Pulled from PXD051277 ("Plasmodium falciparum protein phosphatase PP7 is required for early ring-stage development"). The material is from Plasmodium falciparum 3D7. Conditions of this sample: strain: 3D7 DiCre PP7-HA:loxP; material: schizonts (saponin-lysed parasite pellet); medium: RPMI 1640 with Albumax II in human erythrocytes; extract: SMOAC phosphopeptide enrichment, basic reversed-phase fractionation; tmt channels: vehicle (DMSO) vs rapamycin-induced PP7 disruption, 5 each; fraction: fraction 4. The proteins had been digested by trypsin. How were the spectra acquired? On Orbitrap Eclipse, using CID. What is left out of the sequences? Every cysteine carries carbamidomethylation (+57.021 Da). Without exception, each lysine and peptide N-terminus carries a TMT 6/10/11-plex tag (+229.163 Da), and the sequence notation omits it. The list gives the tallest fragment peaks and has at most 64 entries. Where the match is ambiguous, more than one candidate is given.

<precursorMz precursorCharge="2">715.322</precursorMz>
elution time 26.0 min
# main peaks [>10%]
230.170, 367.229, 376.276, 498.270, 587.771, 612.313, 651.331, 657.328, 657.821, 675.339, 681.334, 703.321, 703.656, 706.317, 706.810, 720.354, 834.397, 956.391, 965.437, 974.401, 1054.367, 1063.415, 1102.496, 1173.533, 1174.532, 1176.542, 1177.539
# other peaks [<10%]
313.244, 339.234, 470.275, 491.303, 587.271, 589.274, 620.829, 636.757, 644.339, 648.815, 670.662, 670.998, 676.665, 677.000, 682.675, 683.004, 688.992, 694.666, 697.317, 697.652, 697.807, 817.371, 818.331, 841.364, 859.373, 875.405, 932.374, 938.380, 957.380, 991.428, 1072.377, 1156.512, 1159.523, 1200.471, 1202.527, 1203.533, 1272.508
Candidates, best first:
1) HMNS[Phospho]CDK: confident
Chemical formula: C49[13C]8H95N14[15N]2O20PS2; Calculated monoisotopic mass: 1428.6297 Da; Explained intensity: 53%; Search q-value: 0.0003; From protein: VPS13 domain-containing protein, putative (PF3D7_1346400, C0H5H6); Residues: 5204-5210; Taxon: Plasmodium falciparum
Fragment ions: tag ion = 230.170, a1 = 339.234, b1 = 367.229, y1 = 376.276, a2 = 470.275, y2 = 491.303, b2 = 498.270, b3 = 612.313, y3 = 651.331, b4-H3PO4 = 681.334, parent-H2O++ = 706.317, parent-NH3++ = 706.810, y4-H3PO4 = 720.354, y4 = 818.331, y5-H3PO4 = 834.397, b5-H3PO4 = 841.364, y5 = 932.374, b6-H3PO4 = 956.391, y6-H3PO4 = 965.437, b6 = 1054.367, y6 = 1063.415